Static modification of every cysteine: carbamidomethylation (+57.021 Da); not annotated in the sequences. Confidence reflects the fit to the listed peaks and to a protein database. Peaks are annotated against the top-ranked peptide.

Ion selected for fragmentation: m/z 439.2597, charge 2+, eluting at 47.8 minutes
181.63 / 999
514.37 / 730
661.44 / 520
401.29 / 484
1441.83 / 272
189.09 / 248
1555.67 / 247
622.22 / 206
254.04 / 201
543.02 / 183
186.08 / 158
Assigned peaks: 189.09 = a2 | 401.29 = y3 | 514.37 = y4 | 661.44 = y5
Best candidate: DTFLILR 99%
Modifications: none | Chemical formula: C41H68N10O11 | Explained intensity: 47% | Species: Saccharomyces cerevisiae

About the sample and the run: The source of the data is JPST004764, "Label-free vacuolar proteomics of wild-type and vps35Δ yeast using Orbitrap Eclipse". Taxonomy: Saccharomyces cerevisiae. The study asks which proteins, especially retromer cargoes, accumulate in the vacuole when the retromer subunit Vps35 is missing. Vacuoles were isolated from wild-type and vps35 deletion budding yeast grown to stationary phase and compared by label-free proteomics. Vacuole isolation from stationary-phase cells; digestion with the Preomics iST kit; label-free DDA on an Orbitrap Eclipse with FAIMS (-45/-65 V); Proteome Discoverer search against UniProt yeast, 1% FDR. The protease here was trypsin. Note that the data were acquired on Orbitrap Eclipse with HCD fragmentation.